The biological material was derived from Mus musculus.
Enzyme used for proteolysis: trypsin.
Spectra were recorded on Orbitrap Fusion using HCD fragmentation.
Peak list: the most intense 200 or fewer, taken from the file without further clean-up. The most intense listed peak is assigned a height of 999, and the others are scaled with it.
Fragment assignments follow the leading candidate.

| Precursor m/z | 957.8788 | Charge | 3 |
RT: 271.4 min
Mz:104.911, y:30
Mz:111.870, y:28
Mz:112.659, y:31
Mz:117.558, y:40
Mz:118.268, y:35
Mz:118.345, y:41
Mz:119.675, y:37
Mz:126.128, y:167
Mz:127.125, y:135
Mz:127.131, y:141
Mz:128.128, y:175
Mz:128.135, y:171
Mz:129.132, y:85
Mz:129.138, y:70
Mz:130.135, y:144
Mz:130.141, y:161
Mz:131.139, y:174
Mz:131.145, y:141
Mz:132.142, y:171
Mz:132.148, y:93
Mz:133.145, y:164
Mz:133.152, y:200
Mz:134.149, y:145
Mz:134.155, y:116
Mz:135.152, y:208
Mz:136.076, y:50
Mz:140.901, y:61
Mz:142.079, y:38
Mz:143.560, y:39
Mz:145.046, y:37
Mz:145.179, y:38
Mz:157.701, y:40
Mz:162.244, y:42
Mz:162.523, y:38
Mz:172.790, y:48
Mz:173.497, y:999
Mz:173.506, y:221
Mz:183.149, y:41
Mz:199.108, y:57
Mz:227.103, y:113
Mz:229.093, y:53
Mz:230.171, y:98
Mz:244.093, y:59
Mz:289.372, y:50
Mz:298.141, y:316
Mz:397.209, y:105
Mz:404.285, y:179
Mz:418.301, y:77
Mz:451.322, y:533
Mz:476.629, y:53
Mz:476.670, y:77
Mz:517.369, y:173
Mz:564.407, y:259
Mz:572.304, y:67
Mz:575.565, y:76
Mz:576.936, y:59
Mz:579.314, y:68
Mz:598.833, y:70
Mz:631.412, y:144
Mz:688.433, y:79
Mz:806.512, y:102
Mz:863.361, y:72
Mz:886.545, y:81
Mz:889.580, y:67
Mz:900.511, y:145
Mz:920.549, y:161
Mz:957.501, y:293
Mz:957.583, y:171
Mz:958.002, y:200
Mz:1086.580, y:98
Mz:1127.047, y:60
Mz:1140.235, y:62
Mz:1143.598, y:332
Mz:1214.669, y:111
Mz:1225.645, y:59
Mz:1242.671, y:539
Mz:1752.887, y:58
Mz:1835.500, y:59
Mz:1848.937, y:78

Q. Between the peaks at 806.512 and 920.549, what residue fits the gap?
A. It works out to 114.037, which fits asparagine (N) (residue mass 114.043).

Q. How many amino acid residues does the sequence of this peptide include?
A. It has 22 residues.

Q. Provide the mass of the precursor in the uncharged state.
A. 2870.615 Da. Working: subtract the proton mass 1.00728 from the m/z, then multiply by 3.

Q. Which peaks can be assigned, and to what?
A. reporter (126.128) | reporter (127.125) | reporter (127.131) | reporter (128.128) | reporter (128.135) | reporter (129.132) | reporter (129.138) | reporter (130.135) | reporter (130.141) | reporter (131.139) | reporter (131.145) | reporter (132.142) | reporter (132.148) | reporter (133.145) | reporter (133.152) | reporter (134.149) | reporter (134.155) | reporter (135.152) | PE-CO internal (199.108) | PE internal (227.103) | NN internal (229.093) | GEG internal (244.093) | PEA internal (298.141) | VPEA internal (397.209) | b1 (404.285) | y1 (451.322) | b2 (517.369) | y2 (564.407) | b3 (631.412) | b4 (688.433) | y4 (806.512) | b6 (900.511) | y5 (920.549) | b8 (1086.580) | b9 (1143.598) | a10 (1214.669) | b10-NH3 (1225.645) | b10 (1242.671)

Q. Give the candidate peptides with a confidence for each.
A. (+304.21)-VLNGPDGEGVPEAVVTLNNQIK(+304.21)
Probability correct: 99%

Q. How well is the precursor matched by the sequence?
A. The expected m/z is 957.8739, making the error +5.1 ppm.